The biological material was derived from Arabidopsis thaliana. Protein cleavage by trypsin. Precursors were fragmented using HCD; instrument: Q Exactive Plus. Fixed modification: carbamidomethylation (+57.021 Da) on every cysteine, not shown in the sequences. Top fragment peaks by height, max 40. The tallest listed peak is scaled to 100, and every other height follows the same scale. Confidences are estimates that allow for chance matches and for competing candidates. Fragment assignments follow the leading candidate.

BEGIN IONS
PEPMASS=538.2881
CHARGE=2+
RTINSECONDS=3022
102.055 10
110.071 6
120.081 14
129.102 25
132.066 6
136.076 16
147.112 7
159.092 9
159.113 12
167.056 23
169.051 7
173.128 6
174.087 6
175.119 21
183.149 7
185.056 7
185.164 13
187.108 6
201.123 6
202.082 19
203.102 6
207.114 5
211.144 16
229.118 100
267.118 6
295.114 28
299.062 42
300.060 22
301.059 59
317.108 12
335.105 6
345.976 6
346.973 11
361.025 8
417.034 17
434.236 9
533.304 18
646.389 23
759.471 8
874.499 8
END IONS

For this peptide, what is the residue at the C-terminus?
The residue is arginine (R).

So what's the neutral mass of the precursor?
Result 1074.562 Da; calc: (m/z − 1.00728) × 2.

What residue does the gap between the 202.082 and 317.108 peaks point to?
Spacing 115.026 -> aspartate (D), residue mass 115.027.

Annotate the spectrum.
175.119 y(1)+ +R | 434.236 y(4)+ +TAS | 533.304 y(5)+ +V | 646.389 y(6)+ +I | 759.471 y(7)+ +I | 874.499 y(8)+ +D | 202.082 b(2)+ +NS | 317.108 b(3)+ +D | 185.056 b(2)-NH3+ | 174.087 a(2)+

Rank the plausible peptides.
NSDIIVTASR (confidence 99%)